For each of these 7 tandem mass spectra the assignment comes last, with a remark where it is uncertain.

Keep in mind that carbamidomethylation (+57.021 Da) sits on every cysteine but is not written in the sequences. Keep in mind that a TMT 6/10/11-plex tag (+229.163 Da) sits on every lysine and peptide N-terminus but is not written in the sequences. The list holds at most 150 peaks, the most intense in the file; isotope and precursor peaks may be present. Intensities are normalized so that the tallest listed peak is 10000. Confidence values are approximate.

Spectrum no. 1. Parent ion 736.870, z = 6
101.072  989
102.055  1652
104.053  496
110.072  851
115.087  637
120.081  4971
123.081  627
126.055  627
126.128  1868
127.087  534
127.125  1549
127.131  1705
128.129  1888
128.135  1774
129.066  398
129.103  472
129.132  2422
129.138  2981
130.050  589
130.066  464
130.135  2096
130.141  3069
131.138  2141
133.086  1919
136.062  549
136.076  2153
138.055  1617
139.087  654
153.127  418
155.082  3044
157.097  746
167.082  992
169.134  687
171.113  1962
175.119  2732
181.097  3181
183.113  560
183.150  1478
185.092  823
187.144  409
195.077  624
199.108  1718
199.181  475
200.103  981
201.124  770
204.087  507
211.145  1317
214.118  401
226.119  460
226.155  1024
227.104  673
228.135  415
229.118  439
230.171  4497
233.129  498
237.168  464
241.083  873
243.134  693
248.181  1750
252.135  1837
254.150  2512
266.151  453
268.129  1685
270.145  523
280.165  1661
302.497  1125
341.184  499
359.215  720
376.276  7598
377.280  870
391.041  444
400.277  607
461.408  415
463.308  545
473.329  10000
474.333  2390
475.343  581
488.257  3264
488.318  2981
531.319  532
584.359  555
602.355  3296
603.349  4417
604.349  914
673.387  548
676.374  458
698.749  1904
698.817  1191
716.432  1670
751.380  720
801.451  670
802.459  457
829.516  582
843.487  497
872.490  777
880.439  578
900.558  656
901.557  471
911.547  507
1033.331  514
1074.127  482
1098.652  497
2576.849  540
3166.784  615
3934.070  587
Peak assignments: none
Shortlist: not identified
Neutral mass: 4415.176 Da

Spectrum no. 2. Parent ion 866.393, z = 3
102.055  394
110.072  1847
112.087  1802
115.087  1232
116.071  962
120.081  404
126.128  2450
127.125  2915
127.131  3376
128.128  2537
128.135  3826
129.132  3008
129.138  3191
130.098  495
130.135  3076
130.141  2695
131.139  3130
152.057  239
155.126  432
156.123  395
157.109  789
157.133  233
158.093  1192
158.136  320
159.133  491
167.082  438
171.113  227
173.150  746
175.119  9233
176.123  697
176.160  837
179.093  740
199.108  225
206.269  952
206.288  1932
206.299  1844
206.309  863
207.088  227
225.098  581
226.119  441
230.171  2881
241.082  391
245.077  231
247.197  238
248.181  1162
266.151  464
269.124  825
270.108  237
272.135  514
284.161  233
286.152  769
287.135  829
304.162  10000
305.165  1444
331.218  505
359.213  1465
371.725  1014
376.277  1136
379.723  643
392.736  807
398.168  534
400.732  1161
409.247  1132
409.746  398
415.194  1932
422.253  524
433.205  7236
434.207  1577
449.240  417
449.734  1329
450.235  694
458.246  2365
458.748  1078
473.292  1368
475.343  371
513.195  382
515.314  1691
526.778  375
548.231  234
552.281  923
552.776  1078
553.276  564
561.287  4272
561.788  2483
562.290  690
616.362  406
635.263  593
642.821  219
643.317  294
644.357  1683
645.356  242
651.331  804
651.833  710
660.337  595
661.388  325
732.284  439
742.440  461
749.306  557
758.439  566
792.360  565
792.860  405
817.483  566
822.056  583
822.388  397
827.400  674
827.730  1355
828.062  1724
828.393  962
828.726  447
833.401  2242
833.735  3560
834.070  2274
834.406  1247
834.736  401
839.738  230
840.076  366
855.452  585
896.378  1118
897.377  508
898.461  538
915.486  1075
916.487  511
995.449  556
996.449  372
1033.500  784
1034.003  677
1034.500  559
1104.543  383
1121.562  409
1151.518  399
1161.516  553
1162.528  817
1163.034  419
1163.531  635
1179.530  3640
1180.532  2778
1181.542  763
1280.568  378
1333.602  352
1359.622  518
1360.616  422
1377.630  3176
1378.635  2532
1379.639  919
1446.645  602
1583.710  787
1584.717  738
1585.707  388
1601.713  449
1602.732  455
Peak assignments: y1 +R (175.119) | y2 +E (304.162) | y3 +E (433.205) | y4 +D (548.231) | y5 +S (635.263) | y6 +N (749.306) | y7 +F (896.378) | y8 +V (995.449) | y10 +PS (1179.530) | y11 +T (1280.568) | y12 +P (1377.630) | b1 +E (359.213) | b2 +R (515.314) | b3 +E (644.357) | b4^2+ +R (400.732) | b5 +D (915.486) | b5^2+ (458.246) | b6^2+ +H (526.778) | y1-H2O (157.109) | y1-NH3 (158.093) | y2-H2O (286.152) | y2-NH3 (287.135) | y3-H2O (415.194) | y6-NH3 (732.284) | y10-H2O (1161.516) | y12-H2O (1359.622) | y13-H3PO4 (1446.645) | b5-NH3 (898.461) | b5-H2O^2+ (449.240) | b5-NH3^2+ (449.734) | b7-H3PO4 (1121.562) | b7-H3PO4^2+ (561.287) | b9-H3PO4^2+ (660.337) | b11-H2O (1583.710) | b11-H2O^2+ (792.360) | b16-H3PO4^2+ (1033.500) | a1 (331.218) | a3 (616.362) | parent-H3PO4^3+ (833.401) | int PT-CO (171.113) | int PT (199.108) | int DE (245.077) | int PSV-H2O (266.151) | int RD (272.135) | int PSV (284.161) | imm(E) (102.055) | imm(H) (110.072) | imm(R-NH3) (112.087) | imm(F) (120.081) | whole tag (230.171) | reporter (126.128) | reporter (127.125) | reporter (127.131) | reporter (128.128) | reporter (128.135) | reporter (129.132) | reporter (129.138) | reporter (130.135) | reporter (130.141) | reporter (131.139) | y1 13C (176.123) | y2 13C (305.165) | y3 13C (434.207) | b5-NH3^2+ 13C (450.235) | b5^2+ 13C (458.748) | b7-H3PO4^2+ 13C (561.788) | b7-H3PO4^2+ 13C2 (562.290) | b3 13C (645.356) | b11-H2O^2+ 13C (792.860) | parent-H3PO4^3+ 13C (833.735) | parent-H3PO4^3+ 13C2 (834.070) | parent-H3PO4^3+ 13C3 (834.406) | y7 13C (897.377) | b5 13C (916.487) | y8 13C (996.449) | b16-H3PO4^2+ 13C (1034.003) | b16-H3PO4^2+ 13C2 (1034.500) | y10-H2O 13C (1162.528) | y10-H2O 13C2 (1163.531) | y10 13C (1180.532) | y10 13C2 (1181.542) | y12-H2O 13C (1360.616) | y12 13C (1378.635) | y12 13C2 (1379.639) | b11-H2O 13C (1584.717) | b11-H2O 13C2 (1585.707)
Shortlist:
  ERERDHS[+79.9663]PTPSVFNSDEER via the M+1 peak	99%
Chemical formula: C101[13C]4H164N32[15N]O42P
Neutral mass: 2596.157 Da (M+1 peak)

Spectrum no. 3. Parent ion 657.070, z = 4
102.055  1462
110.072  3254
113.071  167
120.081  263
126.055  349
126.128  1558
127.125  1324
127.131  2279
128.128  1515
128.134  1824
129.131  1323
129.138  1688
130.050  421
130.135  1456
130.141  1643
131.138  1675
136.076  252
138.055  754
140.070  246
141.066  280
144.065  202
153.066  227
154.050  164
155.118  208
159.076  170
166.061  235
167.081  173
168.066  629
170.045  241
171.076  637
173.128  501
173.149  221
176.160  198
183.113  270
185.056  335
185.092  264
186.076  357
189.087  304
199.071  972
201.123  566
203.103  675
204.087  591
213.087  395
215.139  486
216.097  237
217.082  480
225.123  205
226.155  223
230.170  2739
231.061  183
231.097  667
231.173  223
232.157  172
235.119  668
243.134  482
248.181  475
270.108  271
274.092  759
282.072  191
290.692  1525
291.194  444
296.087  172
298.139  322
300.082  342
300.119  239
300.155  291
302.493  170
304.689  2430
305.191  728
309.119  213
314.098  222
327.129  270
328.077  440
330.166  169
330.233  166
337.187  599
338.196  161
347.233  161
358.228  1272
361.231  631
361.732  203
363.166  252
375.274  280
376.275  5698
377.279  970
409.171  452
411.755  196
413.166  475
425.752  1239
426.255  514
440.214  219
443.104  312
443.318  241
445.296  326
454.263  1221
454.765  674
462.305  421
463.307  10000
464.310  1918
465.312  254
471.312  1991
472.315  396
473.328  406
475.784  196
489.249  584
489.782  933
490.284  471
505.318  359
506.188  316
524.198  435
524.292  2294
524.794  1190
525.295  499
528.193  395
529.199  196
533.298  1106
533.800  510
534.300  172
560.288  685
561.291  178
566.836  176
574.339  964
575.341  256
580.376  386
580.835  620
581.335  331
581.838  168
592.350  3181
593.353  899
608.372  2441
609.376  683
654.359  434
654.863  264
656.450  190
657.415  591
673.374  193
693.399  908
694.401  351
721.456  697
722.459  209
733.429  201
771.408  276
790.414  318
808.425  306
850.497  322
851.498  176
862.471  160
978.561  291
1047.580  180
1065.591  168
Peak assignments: y1 +K (376.275) | y2 +S (463.307) | y2^2+ (232.157) | y3 +E (592.350) | y4 +T (693.399) | y5 +D (808.425) | b1 +Q (358.228) | b2 +L (471.312) | b3 +H (608.372) | b3^2+ (304.689) | b4 +L (721.456) | b4^2+ (361.231) | b5 +E (850.497) | b5^2+ (425.752) | b6^2+ +G (454.263) | b7 +A (978.561) | b7^2+ (489.782) | y2-H2O (445.296) | y3-H2O (574.339) | y4-H2O^2+ (338.196) | y5-H2O (790.414) | b8-H3PO4 (1047.580) | b8-H3PO4^2+ (524.292) | b9-H3PO4^2+ (580.835) | a1 (330.233) | a2 (443.318) | a3 (580.376) | int LS-CO (173.128) | int LS-H2O (183.113) | int DT-CO (189.087) | int DT-H2O (199.071) | int LS (201.123) | int TE-CO (203.103) | int TE-H2O (213.087) | int LE-CO (215.139) | int DT (217.082) | int LE-H2O (225.123) | int DD (231.061) | int TE (231.097) | int LE (243.134) | int LEG (300.155) | int ELS (330.166) | imm(E) (102.055) | imm(H) (110.072) | whole tag (230.170) | reporter (126.128) | reporter (127.125) | reporter (127.131) | reporter (128.128) | reporter (128.134) | reporter (129.131) | reporter (129.138) | reporter (130.135) | reporter (130.141) | reporter (131.138) | whole tag 13C (231.173) | b3^2+ 13C (305.191) | b4^2+ 13C (361.732) | y1 13C (377.279) | b5^2+ 13C (426.255) | b6^2+ 13C (454.765) | y2 13C (464.310) | y2 13C2 (465.312) | b2 13C (472.315) | b7^2+ 13C (490.284) | b8-H3PO4^2+ 13C (524.794) | b8-H3PO4^2+ 13C2 (525.295) | y3-H2O 13C (575.341) | b9-H3PO4^2+ 13C (581.335) | b9-H3PO4^2+ 13C2 (581.838) | y3 13C (593.353) | b3 13C (609.376) | y4 13C (694.401) | b4 13C (722.459) | b5 13C (851.498)
Shortlist:
  QLHLEGAS[+79.9663]LELSDDDTESK	55%
  QLHLEGASLELS[+79.9663]DDDTESK	45%
Neutral mass: 2624.251 Da

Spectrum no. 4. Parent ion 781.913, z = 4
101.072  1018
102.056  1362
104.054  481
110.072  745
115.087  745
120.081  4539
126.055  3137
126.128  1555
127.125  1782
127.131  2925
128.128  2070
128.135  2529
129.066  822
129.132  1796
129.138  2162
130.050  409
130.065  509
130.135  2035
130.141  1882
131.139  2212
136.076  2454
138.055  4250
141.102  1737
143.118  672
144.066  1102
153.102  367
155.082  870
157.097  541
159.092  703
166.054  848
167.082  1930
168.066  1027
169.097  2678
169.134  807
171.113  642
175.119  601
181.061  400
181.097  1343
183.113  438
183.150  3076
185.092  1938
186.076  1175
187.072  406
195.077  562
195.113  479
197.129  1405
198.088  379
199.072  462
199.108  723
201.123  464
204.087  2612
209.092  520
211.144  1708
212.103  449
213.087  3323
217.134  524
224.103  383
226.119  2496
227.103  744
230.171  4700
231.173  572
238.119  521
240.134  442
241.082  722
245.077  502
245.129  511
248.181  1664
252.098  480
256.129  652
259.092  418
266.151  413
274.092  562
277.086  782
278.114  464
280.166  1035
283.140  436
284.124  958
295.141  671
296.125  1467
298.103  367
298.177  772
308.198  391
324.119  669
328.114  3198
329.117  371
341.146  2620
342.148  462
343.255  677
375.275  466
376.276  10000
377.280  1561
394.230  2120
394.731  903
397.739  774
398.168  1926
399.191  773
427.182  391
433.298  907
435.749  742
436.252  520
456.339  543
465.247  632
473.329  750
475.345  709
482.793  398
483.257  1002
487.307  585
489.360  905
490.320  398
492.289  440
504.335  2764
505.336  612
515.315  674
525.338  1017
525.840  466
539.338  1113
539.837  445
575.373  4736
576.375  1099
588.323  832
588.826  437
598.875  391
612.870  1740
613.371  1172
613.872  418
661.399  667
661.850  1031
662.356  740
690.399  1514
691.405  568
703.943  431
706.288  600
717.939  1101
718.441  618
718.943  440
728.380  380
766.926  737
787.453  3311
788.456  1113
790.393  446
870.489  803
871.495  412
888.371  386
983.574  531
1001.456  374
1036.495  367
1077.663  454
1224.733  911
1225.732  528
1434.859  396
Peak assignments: y1 +K (376.276) | y2 +Q (504.335) | y3 +A (575.373) | y4 +D (690.399) | y5 +P (787.453) | y5^2+ (394.230) | b2 +ER (515.315) | b8^2+ (588.323) | b11^2+ +FPL (766.926) | y6-H3PO4 (870.489) | y6-H3PO4^2+ (435.749) | y7-H3PO4 (983.574) | y7-H3PO4^2+ (492.289) | b3-NH3^2+ (298.177) | b5-H3PO4^2+ (397.739) | b7-H3PO4^2+ (482.793) | b8-H3PO4 (1077.663) | b8-H3PO4^2+ (539.338) | b9-H3PO4 (1224.733) | b9-H3PO4^2+ (612.870) | b10-H3PO4^2+ (661.399) | b11-H3PO4 (1434.859) | b11-H3PO4^2+ (717.939) | int PAG (226.119) | int PDA (284.124) | int PLP (308.198) | int PAGD (341.146) | int PAGDG (398.168) | int PLPAG (436.252) | imm(Q) (101.072) | imm(E) (102.056) | imm(F) (120.081) | whole tag (230.171) | reporter (126.128) | reporter (127.125) | reporter (127.131) | reporter (128.128) | reporter (128.135) | reporter (129.132) | reporter (129.138) | reporter (130.135) | reporter (130.141) | reporter (131.139) | whole tag 13C (231.173) | int PAGD 13C (342.148) | y1 13C (377.280) | y5^2+ 13C (394.731) | y2 13C (505.336) | b8-H3PO4^2+ 13C (539.837) | y3 13C (576.375) | b8^2+ 13C (588.826) | b9-H3PO4^2+ 13C (613.371) | b9-H3PO4^2+ 13C2 (613.872) | y4 13C (691.405) | b11-H3PO4^2+ 13C (718.441) | b11-H3PO4^2+ 13C2 (718.943) | y5 13C (788.456) | y6-H3PO4 13C (871.495) | b9-H3PO4 13C (1225.732)
Shortlist:
  ERPIS[+79.9663]LGIFPLPAGDGLLT[+79.9663]PDAQK via the M+1 peak	99%
Chemical formula: C130[13C]8H227N31[15N]2O44P2
Neutral mass: 3123.623 Da (M+1 peak)

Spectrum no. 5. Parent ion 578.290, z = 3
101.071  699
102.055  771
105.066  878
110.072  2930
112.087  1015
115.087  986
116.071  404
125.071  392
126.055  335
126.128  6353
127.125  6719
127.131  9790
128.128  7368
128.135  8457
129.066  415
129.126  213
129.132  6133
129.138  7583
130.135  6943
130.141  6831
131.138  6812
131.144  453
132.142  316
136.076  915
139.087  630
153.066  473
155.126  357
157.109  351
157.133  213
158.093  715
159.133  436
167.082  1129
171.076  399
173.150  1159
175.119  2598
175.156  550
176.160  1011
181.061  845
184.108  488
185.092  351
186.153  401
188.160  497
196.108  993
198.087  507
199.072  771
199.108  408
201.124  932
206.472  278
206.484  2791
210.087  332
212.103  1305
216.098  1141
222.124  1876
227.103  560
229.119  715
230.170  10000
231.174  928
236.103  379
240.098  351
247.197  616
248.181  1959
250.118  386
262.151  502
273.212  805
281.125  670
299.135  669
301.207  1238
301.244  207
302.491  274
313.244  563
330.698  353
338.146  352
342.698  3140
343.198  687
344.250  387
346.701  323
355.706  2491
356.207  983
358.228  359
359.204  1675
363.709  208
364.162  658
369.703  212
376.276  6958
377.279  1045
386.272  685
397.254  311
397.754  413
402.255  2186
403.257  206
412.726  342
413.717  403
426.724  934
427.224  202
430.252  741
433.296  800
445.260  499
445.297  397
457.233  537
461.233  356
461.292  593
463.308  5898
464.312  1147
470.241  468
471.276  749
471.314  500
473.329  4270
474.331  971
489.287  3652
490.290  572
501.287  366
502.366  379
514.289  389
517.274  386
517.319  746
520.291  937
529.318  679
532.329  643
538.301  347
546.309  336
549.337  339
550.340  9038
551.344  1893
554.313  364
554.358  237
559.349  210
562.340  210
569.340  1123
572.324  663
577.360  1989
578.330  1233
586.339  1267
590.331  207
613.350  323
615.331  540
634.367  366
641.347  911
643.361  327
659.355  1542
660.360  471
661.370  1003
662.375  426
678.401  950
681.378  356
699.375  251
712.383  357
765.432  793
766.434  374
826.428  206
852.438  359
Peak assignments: y1 +K (376.276) | y2 +S (463.308) | y3 +S (550.340) | y4 +Q (678.401) | y5 +S (765.432) | b1 +A (301.207) | b2 +T (402.255) | b3 +S (489.287) | b4 +T (590.331) | y2-H2O (445.297) | y3-H2O (532.329) | y4-NH3 (661.370) | y4-H2O^2+ (330.698) | b3-H2O (471.276) | b4-H2O (572.324) | b5-H3PO4 (659.355) | a1 (273.212) | a3 (461.292) | a4 (562.340) | int PNS-H2O (281.125) | int PNS (299.135) | imm(Q) (101.071) | whole tag (230.170) | reporter (126.128) | reporter (127.125) | reporter (127.131) | reporter (128.128) | reporter (128.135) | reporter (129.126) | reporter (129.132) | reporter (129.138) | reporter (130.135) | reporter (130.141) | reporter (131.138) | reporter (131.144) | reporter 13C (132.142) | whole tag 13C (231.174) | y1 13C (377.279) | b2 13C (403.257) | y2 13C (464.312) | b3 13C (490.290) | y3 13C (551.344) | b5-H3PO4 13C (660.360) | y4-NH3 13C (662.375) | y5 13C (766.434)
Shortlist:
  ATSTS[+79.9663]PNSQSSK	90%
  ATST[+79.9663]SPNSQSSK	5%
Chemical formula: C62[13C]8H120N17[15N]2O29P
Neutral mass: 1731.848 Da

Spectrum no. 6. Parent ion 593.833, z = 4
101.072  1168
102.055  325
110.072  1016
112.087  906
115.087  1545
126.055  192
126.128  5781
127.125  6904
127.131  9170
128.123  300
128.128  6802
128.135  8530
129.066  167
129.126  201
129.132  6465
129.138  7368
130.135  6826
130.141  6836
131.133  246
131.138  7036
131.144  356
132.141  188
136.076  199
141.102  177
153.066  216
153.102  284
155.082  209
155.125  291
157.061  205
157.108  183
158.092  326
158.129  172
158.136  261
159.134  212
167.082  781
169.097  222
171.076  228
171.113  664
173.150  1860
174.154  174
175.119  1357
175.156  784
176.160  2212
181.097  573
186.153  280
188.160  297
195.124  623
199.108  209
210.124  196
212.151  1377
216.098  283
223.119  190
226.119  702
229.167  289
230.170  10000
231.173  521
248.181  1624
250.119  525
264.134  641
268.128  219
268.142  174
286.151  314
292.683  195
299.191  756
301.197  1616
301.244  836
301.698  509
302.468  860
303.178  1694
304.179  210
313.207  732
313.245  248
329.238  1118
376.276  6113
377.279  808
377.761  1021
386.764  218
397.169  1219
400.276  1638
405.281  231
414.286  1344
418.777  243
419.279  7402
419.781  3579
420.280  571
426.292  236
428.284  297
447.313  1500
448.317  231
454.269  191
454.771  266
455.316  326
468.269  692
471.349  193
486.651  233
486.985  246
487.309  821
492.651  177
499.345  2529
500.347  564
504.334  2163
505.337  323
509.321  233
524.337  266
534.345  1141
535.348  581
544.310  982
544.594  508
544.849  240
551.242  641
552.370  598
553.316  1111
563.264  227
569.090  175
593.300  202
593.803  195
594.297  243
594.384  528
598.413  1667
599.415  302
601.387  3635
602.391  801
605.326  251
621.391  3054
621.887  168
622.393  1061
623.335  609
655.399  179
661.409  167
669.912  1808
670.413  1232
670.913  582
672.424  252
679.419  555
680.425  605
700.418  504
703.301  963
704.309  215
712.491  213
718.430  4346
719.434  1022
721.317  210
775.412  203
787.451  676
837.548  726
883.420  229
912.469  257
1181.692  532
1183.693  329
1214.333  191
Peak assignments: none
Shortlist: no peptide assigned
Neutral mass: 2371.303 Da

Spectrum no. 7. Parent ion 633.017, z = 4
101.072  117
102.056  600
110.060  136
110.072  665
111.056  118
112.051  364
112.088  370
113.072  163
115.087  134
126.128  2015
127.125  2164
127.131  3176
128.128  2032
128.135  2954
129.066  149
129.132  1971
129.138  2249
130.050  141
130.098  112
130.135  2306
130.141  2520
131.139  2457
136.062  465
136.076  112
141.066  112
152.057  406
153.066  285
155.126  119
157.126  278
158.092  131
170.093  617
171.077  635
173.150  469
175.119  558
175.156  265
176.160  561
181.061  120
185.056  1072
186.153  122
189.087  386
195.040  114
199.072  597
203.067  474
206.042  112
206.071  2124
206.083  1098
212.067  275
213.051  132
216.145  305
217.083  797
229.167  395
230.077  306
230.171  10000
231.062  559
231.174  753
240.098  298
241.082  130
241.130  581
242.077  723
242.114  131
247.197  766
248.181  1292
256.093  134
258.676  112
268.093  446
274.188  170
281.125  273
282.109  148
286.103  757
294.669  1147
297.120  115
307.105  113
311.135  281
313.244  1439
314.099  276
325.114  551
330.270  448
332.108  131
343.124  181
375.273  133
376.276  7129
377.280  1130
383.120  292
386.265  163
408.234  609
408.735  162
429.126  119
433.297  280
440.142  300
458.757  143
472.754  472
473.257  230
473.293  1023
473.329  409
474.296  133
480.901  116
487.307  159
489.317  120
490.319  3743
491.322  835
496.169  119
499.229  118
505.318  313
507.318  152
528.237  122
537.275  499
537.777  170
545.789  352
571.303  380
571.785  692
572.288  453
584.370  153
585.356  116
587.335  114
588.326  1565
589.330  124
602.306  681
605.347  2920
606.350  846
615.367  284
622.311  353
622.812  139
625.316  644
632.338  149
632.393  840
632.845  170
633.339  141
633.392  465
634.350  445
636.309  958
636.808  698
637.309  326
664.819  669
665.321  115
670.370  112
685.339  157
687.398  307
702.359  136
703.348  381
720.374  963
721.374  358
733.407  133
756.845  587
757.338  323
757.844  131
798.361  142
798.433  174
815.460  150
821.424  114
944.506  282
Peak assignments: y1 +K (376.276) | y2 +N (490.319) | y3 +D (605.347) | y4 +D (720.374) | y5 +T (821.424) | b3 +RSD (588.326) | b3^2+ (294.669) | b4 +V (687.398) | b5 +Q (815.460) | b5^2+ (408.234) | b6 +E (944.506) | b6^2+ (472.754) | b7^2+ +E (537.275) | y3-H2O (587.335) | y4-H2O (702.359) | y4-NH3 (703.348) | b3-NH3 (571.303) | b4-NH3 (670.370) | b5-NH3 (798.433) | b8-H3PO4^2+ (571.785) | b9-H3PO4^2+ (636.309) | b10-H3PO4^2+ (664.819) | int DTD-H2O (314.099) | int DTD (332.108) | imm(Q) (101.072) | imm(E) (102.056) | imm(R-NH3) (112.088) | whole tag (230.171) | reporter (126.128) | reporter (127.125) | reporter (127.131) | reporter (128.128) | reporter (128.135) | reporter (129.132) | reporter (129.138) | reporter (130.135) | reporter (130.141) | reporter (131.139) | whole tag 13C (231.174) | y1 13C (377.280) | b5^2+ 13C (408.735) | b6^2+ 13C (473.257) | y2 13C (491.322) | b7^2+ 13C (537.777) | b8-H3PO4^2+ 13C (572.288) | b3 13C (589.330) | y3 13C (606.350) | b9-H3PO4^2+ 13C (636.808) | b9-H3PO4^2+ 13C2 (637.309) | b10-H3PO4^2+ 13C (665.321) | y4 13C (721.374)
Shortlist:
  RSDVQEES[+79.9663]EGS[+79.9663]DTDDNK	60%
  RSDVQEES[+79.9663]EGSDT[+79.9663]DDNK	40%
Neutral mass: 2528.039 Da

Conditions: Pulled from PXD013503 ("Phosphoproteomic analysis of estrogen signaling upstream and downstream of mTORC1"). The sample derives from Homo sapiens. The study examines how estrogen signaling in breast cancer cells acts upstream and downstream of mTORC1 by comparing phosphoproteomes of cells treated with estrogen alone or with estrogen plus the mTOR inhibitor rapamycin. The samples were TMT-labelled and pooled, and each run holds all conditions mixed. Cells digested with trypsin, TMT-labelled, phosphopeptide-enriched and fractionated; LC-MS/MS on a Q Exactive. Note that the instrument was Q Exactive.